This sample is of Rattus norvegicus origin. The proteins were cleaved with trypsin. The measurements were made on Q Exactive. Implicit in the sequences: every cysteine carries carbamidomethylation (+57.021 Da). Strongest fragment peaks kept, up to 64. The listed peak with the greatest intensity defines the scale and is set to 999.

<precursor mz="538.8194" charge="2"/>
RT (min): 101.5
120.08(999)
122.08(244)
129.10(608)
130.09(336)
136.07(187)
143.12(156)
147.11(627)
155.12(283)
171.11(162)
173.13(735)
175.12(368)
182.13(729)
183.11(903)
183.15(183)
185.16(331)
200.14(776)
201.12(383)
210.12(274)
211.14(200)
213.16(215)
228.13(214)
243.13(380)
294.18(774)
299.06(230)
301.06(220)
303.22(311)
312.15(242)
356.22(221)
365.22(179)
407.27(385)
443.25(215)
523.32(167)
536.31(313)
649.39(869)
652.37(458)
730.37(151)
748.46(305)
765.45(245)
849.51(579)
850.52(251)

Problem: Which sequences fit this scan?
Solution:
- QVTVLELFK, very high

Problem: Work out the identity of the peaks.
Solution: 120.08: imm F, 129.10: y1-H2O, 130.09: y1-NH3, 147.11: y1, 173.13: VT-CO internal, 183.11: VT-H2O internal, 185.16: VL-CO internal, 200.14: a2, 201.12: VT internal, 210.12: b2-H2O, 213.16: VL internal, 228.13: b2, 294.18: y2, 312.15: b3-NH3, 356.22: LEL internal, 407.27: y3, 443.25: TVLE internal, 523.32: b5-H2O, 536.31: y4, 649.39: y5, 652.37: b6-H2O, 748.46: y6, 765.45: b7-H2O, 849.51: y7

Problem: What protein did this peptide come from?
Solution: Solute carrier family 2, facilitated glucose transporter member 3 (Slc2a3, Q07647), residues 254 to 262.

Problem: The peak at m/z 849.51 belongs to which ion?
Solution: The m/z 849.51 peak is y7, meaning the last 7 residues (TVLELFK), charge 1+.

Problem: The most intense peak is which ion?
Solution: The ion observed at m/z 120.08 is imm F. It represents the immonium ion of phenylalanine.